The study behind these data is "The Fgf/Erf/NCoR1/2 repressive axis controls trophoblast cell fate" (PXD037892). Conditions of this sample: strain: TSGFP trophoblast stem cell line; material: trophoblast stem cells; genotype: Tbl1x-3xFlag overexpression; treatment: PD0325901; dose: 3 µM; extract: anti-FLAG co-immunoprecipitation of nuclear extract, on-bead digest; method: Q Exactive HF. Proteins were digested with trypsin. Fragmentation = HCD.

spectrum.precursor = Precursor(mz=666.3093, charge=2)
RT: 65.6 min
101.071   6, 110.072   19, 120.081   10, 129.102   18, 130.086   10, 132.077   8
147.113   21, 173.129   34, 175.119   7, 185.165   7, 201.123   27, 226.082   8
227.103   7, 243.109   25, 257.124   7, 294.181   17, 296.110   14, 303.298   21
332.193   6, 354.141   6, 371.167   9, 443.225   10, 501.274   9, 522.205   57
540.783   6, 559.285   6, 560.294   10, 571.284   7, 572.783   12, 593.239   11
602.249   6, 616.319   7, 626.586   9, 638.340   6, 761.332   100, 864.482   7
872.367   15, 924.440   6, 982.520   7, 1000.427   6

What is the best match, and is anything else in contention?
SLNQQPAAPEC[+45.9877]K
Confidence: 99%

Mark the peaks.
101.071 Imm-Q, 129.102 y1-H2O, 130.086 y1-NH3, 147.113 y1, 173.129 a2, 201.123 b2, 227.103 PE internal, 243.109 NQ internal, 257.124 QQ internal, 296.110 y2, 371.167 NQQ internal, 443.225 b4, 522.205 y4, 571.284 b5, 593.239 y5, 761.332 y7, 872.367 y8-NH3, 1000.427 y9-NH3